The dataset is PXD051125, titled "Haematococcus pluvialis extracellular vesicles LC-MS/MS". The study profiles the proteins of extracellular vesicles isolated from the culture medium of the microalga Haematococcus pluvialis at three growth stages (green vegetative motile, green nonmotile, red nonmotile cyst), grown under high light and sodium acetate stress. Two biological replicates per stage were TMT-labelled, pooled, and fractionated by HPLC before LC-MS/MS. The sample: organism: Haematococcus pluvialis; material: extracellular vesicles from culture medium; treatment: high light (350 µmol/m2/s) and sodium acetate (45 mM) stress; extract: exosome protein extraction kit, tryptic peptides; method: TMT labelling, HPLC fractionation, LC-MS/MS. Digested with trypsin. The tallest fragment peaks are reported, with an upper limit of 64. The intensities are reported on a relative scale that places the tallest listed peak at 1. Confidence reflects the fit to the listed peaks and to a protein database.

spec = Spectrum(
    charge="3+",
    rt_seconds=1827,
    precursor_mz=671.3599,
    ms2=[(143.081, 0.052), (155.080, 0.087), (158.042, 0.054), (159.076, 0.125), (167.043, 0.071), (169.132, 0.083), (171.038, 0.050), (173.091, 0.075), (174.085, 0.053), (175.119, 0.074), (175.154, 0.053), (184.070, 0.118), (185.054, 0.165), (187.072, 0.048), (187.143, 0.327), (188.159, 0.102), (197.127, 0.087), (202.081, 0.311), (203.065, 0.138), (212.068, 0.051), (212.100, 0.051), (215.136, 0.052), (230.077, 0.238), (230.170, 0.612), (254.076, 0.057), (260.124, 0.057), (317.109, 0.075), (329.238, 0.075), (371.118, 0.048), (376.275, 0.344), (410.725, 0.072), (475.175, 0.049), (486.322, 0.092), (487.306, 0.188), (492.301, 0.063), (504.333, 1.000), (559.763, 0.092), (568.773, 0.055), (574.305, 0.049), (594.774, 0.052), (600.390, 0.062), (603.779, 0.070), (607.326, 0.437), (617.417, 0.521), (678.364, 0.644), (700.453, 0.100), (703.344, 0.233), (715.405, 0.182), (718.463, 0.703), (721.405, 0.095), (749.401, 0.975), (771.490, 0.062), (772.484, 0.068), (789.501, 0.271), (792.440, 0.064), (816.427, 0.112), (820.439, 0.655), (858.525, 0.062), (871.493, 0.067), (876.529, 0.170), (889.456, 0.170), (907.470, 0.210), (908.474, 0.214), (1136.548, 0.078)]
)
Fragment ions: y1 +K(tmt) (376.275) | y2 +Q (504.333) | y3 +L (617.417) | y4 +T (718.463) | y5 +A (789.501) | y6 +S (876.529) | b1 +(tmt)-V (329.238) | b2 +Y (492.301) | b3 +D (607.326) | b4 +A (678.364) | b5 +A (749.401) | b6 +A (820.439) | b7 +S (907.470) | b9 +ND (1136.548) | y2-H2O (486.322) | y2-NH3 (487.306) | y3-NH3 (600.390) | y4-H2O (700.453) | y5-H2O (771.490) | y6-H2O (858.525) | b7-H2O (889.456) | a5 (721.405) | a6 (792.440) | internal AA (143.081) | internal AT-H2O (155.080) | internal AS (159.076) | internal AT (173.091) | internal SN-CO (174.085) | internal SN-H2O (184.070) | internal DS-H2O (185.054) | internal DA (187.072) | internal TL-CO (187.143) | internal TL-H2O (197.127) | internal SN (202.081) | internal DS (203.065) | internal TL (215.136) | internal ND (230.077) | internal SAT (260.124) | internal SND (317.109) | whole tag (230.170) | b7 13C (908.474)
Best match: (tmt)-VYDAAASNDSATLQK(tmt)
Confidence: very strong, 99%
Runners-up: -
PTMs: a TMT 6/10/11-plex tag on the N-terminus and a TMT 6/10/11-plex tag on K15
Chemical formula: C81[13C]8H144N20[15N]2O30
Error: -2.4 ppm
Share of listed intensity explained: 85%
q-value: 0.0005